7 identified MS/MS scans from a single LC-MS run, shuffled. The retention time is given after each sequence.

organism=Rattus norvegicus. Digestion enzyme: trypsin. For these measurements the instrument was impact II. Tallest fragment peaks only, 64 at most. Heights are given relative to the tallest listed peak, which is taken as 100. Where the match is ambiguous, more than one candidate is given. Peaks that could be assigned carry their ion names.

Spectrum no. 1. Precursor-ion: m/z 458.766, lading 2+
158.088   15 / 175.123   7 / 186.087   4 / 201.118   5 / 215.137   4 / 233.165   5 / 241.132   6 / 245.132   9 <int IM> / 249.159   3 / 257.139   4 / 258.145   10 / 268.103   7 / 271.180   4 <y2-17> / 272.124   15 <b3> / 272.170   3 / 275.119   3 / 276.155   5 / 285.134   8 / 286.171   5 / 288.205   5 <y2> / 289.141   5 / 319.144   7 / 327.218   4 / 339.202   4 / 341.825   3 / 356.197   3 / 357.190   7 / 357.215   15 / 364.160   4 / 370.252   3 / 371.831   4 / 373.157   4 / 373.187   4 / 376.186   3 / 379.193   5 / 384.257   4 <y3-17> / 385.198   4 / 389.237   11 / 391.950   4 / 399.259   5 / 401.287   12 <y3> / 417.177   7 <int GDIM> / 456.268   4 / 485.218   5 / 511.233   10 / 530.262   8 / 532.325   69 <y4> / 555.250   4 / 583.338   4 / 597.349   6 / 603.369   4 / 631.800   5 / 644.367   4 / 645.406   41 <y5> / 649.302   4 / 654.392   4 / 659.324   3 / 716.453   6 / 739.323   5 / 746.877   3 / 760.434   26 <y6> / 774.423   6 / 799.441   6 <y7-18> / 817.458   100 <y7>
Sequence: VGDIMLIR, almost certain, 99%
RT (min): 53.8

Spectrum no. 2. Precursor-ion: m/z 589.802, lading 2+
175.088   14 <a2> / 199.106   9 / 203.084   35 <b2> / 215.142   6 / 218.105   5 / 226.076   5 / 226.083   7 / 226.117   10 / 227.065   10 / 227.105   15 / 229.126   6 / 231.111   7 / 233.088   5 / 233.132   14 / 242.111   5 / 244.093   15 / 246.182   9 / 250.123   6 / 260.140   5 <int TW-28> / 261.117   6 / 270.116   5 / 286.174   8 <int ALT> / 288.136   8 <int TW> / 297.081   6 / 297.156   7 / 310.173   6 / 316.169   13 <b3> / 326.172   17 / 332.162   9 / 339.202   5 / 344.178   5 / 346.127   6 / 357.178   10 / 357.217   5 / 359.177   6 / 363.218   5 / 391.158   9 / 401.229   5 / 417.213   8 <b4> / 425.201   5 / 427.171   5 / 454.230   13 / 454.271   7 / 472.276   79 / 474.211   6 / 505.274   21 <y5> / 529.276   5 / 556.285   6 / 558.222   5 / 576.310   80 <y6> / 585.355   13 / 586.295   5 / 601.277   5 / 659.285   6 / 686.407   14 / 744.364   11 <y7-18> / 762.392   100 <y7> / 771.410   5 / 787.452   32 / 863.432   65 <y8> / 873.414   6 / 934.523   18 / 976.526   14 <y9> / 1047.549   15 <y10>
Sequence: MALTWASSGVR, almost certain, 99%
RT (min): 52.6

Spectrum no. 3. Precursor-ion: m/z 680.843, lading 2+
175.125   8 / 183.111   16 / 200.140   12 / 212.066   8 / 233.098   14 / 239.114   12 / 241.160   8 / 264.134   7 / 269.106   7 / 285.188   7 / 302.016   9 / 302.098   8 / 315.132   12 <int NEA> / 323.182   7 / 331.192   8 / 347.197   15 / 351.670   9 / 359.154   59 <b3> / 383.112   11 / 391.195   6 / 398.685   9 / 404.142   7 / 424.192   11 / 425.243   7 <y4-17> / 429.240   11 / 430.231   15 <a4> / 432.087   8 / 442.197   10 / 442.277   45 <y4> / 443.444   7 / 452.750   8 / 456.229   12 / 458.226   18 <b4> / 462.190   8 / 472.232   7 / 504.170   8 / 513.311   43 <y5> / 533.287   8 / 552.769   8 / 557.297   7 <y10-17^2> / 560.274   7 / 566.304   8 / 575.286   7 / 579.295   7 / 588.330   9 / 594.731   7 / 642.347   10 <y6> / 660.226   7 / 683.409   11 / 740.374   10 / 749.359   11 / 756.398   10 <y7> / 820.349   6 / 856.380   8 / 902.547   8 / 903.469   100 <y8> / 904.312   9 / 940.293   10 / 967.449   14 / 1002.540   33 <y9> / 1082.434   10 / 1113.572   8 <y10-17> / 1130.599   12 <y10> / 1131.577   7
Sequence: TEQVFNEAPGIR, almost certain, 99%
RT (min): 45.2

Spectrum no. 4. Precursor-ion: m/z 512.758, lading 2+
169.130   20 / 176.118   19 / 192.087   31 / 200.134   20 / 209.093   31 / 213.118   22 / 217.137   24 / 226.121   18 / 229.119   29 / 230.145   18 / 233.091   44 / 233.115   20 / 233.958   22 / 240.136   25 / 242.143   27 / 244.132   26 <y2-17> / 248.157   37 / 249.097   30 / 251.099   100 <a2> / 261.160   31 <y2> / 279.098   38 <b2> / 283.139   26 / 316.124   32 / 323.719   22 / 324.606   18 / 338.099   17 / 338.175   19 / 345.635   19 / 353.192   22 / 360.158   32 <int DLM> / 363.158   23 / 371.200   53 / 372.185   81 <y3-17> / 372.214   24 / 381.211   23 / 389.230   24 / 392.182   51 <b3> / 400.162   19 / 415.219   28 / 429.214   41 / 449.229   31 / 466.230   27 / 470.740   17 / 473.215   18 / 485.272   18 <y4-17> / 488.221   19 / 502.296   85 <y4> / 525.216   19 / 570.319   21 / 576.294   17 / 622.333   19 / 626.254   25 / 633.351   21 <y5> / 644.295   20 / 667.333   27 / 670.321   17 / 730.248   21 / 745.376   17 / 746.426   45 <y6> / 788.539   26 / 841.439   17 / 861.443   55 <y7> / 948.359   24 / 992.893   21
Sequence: YDLMIQNK, almost certain, 98%
RT (min): 40.2

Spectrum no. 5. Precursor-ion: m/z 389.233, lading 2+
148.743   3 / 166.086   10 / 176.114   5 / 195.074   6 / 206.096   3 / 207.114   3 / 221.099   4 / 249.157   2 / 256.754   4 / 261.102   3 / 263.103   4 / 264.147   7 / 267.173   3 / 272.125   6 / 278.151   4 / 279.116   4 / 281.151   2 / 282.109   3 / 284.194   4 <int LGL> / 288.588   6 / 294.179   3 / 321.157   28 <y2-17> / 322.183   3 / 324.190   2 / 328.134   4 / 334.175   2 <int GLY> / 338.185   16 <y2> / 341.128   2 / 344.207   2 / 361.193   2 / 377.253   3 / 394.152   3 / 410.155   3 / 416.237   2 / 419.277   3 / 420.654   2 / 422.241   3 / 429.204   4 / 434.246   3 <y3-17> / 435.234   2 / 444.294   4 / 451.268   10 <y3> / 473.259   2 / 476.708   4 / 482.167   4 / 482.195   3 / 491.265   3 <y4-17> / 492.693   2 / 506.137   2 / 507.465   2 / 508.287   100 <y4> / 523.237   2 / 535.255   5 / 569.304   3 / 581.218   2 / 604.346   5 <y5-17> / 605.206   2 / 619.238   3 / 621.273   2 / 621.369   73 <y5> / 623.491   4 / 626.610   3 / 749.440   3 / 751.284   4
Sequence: GVLGLYR, almost certain, 98%
RT (min): 42.0

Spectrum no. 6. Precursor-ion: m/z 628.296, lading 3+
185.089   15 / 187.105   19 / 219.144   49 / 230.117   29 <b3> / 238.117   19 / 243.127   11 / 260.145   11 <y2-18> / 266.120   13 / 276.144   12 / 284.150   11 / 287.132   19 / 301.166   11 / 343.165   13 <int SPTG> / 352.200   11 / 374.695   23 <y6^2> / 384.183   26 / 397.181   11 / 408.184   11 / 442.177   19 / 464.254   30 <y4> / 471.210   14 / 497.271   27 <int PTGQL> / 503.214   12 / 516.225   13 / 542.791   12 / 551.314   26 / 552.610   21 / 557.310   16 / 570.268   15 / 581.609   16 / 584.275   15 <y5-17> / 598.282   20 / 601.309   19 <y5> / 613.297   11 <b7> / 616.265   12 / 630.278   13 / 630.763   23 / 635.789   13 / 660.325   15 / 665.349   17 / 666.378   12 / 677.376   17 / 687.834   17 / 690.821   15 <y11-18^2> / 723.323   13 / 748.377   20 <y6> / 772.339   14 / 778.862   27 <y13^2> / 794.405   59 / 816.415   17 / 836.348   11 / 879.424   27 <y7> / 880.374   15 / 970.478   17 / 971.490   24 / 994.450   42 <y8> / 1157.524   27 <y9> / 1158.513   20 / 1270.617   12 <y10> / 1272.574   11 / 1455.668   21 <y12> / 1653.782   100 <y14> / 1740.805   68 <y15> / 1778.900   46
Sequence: AASPTGQLYDMFHSVMK, almost certain, 99%
RT (min): 79.2

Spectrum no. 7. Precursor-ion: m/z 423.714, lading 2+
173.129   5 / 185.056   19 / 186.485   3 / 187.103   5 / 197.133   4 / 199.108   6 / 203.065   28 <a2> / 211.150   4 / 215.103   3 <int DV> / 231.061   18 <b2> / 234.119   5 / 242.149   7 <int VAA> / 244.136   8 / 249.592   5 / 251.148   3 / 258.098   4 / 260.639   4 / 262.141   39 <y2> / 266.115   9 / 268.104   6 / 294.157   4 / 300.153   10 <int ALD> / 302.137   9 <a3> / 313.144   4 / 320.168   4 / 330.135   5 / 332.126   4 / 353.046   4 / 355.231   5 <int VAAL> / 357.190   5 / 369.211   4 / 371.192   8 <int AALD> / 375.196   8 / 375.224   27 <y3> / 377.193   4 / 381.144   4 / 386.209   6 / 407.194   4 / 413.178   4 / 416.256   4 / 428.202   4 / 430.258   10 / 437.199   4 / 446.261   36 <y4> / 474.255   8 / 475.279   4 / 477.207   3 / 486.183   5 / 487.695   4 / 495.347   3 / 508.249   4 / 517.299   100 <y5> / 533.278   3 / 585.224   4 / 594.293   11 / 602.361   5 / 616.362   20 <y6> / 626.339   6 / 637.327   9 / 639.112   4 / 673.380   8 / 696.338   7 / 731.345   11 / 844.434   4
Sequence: DDVAALDK, almost certain, 99%
RT (min): 22.8